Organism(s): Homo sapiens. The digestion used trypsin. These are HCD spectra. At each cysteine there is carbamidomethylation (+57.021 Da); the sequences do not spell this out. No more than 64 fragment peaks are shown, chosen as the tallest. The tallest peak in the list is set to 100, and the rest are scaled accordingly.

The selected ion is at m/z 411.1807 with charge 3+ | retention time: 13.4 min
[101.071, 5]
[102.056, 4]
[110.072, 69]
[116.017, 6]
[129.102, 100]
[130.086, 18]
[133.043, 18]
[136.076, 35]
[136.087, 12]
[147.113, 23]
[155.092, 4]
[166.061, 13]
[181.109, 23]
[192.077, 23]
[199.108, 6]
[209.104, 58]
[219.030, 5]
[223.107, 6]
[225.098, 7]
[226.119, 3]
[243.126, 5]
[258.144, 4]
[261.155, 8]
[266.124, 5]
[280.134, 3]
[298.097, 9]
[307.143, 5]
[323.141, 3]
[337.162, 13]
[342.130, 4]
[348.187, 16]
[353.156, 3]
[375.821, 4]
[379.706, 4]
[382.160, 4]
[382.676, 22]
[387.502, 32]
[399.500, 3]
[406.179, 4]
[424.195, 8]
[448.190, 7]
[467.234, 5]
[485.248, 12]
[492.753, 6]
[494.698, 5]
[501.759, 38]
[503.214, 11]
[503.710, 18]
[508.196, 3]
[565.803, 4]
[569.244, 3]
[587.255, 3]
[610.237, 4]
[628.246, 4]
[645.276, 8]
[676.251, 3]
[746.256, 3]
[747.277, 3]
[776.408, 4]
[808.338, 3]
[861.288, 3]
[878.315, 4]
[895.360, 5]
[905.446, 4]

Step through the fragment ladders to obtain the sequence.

The precursor, m/z 411.1807 with charge state 3+, has neutral mass 1230.520 Da.

y-ion ladder, read starting at the C-terminus, from H2O plus a proton (19.018):
y1 147.113: +128.095 = K
y2 261.155: +114.042 = N
y3 348.187: +87.032 = S
y4 485.248: +137.061 = H
y5 645.276: +160.028 = C(+57.02)
y6 808.338: +163.062 = Y
y7 895.360: +87.022 = S
How far from the last y ion to MH+? 336.17 = an unresolved gap

b ladder, starting at 1.007 for a proton, read from the N-terminus:
b2 209.104: +208.097 = possibly A + H
b3 337.162: +128.058 = Q
b4 424.195: +87.033 = S
b5 587.255: +163.060 = Y

Result: [208.097]QSYCHSNK, incomplete where a mass is shown.

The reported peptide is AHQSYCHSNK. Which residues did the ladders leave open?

AH accounts for the 208.097 gap (calc. 208.096).
Peptide mass: 1230.520 Da (calculated).

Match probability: 0.99
Fragment assignments:
- 101.071: imm(Q)
- 110.072: imm(H)
- 129.102: y_1-H2O
- 130.086: y_1-NH3
- 133.043: imm(C(cam))
- 136.076: imm(Y)
- 147.113: y_1
- 181.109: a_2
- 209.104: b_2
- 225.098: internal HS
- 243.126: y_4²⁺
- 261.155: y_2
- 266.124: internal HQ
- 298.097: internal CH
- 323.141: y_5²⁺
- 337.162: b_3
- 348.187: y_3
- 353.156: internal HQS
- 387.502: y_9³⁺
- 406.179: b_4-H2O
- 424.195: b_4
- 448.190: y_7²⁺
- 467.234: y_4-H2O
- 485.248: y_4
- 503.214: y_8-H2O²⁺
- 503.710: y_8-NH3²⁺
- 569.244: b_5-H2O
- 587.255: b_5
- 628.246: y_5-NH3
- 645.276: y_5
- 808.338: y_6
- 895.360: y_7